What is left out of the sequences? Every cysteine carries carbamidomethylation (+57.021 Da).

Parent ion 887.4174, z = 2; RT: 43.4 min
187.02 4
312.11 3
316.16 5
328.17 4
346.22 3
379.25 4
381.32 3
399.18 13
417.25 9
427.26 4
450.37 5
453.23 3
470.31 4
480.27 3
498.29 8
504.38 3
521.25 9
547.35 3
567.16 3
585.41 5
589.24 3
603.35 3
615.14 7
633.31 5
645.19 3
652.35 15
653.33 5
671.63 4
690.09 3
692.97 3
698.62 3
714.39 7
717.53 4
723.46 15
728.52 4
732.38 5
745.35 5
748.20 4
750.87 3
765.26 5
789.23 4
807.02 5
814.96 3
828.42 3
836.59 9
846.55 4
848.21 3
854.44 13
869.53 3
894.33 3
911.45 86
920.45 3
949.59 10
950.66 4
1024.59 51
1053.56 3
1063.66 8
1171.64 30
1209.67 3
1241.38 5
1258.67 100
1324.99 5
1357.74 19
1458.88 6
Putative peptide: ADETVSFIGMAMAAGFR
Confidence in the match: 0.99
Alternatives: none found
Modified residues: none; Chemical formula: C77H120N20O24S2; Error: -1.3 ppm; Matched intensity: 70%; Cleavages seen: 13 of 16; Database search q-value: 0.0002; Measured neutral mass: 1772.820 Da
Assigned peaks: [(187.02, "b2"), (316.16, "b3"), (379.25, "y3"), (399.18, "b4-H2O"), (417.25, "b4"), (450.37, "y4"), (498.29, "b5-H2O"), (521.25, "y5"), (585.41, "b6-H2O"), (603.35, "b6"), (652.35, "y6"), (653.33, "y6 isotope"), (723.46, "y7"), (732.38, "b7-H2O"), (854.44, "y8"), (911.45, "y9"), (920.45, "b9"), (1024.59, "y10"), (1171.64, "y11"), (1258.67, "y12"), (1357.74, "y13"), (1458.88, "y14")]

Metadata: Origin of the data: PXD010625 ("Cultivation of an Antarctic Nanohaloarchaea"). Experimental condition: run type: fraction series; organism: Candidatus Nanohaloarchaeum antarcticus with Halorubrum lacusprofundi (enrichment co-culture); material: cells (whole cell protein extract); extract: SDS-PAGE gel slice, in-gel trypsin digest; fraction: gel slice 95-175 kDa. Peptides were produced with trypsin as the protease. Source instrument: Orbitrap Fusion Lumos. Fragment m/z values are accurate only to about 0.5.